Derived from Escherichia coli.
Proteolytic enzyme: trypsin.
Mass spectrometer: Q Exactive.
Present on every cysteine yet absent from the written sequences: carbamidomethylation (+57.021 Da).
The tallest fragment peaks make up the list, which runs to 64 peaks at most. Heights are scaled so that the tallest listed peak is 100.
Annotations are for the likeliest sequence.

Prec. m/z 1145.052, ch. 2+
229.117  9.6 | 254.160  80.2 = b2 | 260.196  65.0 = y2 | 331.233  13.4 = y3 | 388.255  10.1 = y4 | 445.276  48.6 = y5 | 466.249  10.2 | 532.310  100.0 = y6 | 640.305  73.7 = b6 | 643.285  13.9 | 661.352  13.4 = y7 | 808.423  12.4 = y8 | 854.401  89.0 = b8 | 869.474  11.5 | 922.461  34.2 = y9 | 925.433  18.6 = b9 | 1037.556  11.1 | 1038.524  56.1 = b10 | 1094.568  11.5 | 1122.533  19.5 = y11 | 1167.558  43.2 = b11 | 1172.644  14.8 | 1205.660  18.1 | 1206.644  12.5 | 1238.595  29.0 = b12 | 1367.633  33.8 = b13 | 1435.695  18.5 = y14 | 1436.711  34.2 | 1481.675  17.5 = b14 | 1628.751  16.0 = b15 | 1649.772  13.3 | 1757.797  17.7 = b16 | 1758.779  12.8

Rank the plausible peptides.
RPPSSDVDAIEAENFESGGALK
Estimated probability: 99%

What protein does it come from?
ECF RNA polymerase sigma-E factor (rpoE, P0AGB8), residues 92 to 113.